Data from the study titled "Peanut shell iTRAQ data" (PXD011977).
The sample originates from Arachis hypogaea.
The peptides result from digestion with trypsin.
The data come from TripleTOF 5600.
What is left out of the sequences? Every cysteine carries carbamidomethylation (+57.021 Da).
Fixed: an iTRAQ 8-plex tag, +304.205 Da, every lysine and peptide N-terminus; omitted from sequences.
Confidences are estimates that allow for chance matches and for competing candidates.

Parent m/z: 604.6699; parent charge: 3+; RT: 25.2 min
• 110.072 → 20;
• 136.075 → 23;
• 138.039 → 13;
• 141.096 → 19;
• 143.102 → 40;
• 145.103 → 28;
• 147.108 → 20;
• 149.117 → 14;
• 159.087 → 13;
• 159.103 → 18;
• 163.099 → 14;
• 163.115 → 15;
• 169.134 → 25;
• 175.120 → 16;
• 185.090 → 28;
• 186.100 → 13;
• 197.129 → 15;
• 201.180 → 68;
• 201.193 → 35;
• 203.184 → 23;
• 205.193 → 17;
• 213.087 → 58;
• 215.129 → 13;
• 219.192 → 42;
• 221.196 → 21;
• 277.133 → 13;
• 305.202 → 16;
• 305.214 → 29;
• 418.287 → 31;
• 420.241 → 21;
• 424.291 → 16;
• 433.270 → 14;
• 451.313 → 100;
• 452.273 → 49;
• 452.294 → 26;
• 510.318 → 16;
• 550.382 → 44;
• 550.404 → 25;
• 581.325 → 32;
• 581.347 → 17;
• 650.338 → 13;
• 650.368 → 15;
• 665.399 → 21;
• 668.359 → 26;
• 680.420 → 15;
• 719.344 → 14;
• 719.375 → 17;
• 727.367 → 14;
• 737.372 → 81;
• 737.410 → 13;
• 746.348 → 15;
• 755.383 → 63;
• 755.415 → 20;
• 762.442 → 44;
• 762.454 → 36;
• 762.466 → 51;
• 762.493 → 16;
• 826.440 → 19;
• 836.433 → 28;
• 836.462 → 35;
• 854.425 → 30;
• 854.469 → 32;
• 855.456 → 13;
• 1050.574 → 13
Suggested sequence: FESSVPVPDVK - near certain, 99%
Precursor mass error: -22.7 ppm
Intensity explained: 35%
Bonds covered: 9 of 10
Protein match: Enoyl reductase (ER) domain-containing protein (Ahy_A06g029967, A0A445CUR8)
Observed mass: 1810.988 Da
Peak labels: 451.31 (y1+); 550.38 (y2+); 665.40 (y3+); 762.47 (y4+); 452.27 (b1+); 581.33 (b2+); 668.36 (b3+); 755.38 (b4+); 854.47 (b5+); 1050.57 (b7+); 650.34 (b3-H2O+); 737.37 (b4-H2O+); 836.43 (b5-H2O+); 424.29 (a1+); 305.21 (cleaved tag)